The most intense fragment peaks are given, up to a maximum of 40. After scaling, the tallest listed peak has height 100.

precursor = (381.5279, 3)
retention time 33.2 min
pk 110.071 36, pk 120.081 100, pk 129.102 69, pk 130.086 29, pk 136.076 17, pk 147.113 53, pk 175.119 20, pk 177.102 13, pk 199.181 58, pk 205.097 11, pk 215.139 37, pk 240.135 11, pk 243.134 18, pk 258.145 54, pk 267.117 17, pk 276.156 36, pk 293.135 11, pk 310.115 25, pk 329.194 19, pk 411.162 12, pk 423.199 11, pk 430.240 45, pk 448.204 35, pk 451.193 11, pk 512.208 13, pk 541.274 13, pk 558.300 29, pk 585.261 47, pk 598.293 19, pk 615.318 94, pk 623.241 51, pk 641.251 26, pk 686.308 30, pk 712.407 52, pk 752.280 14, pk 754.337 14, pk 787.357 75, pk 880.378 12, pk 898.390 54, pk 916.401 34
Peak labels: {"y1 +K": 147.113, "y2 +E": 276.156, "y4 +GD": 448.204, "y5 +H": 585.261, "y5²⁺": 293.135, "y6 +T": 686.308, "y7 +T": 787.357, "y8 +E": 916.401, "y1-H2O": 129.102, "y1-NH3": 130.086, "y2-H2O": 258.145, "y8-H2O": 898.390, "a2": 199.181, "internal LE-CO": 215.139, "internal LE": 243.134, "internal HGD": 310.115, "internal THGD": 411.162, "imm. H": 110.071}
Peptide call: LLETTHGDEK
Reliability: 0.99
Mods: none
Molecular formula: C48H79N13O19
Bond coverage: 7 of 9
Order not shown by the fragments: G7-D8
Another precursor seems to contribute: FGQTGPR, charge 2, m/z 381.70; its peaks: y1 175.119, b2 205.097, y3 329.194, y4 430.240, y5 558.300, y6 615.318

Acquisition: Peptides were generated by digestion with trypsin. Measurements were performed with Orbitrap Exploris 480 as the instrument.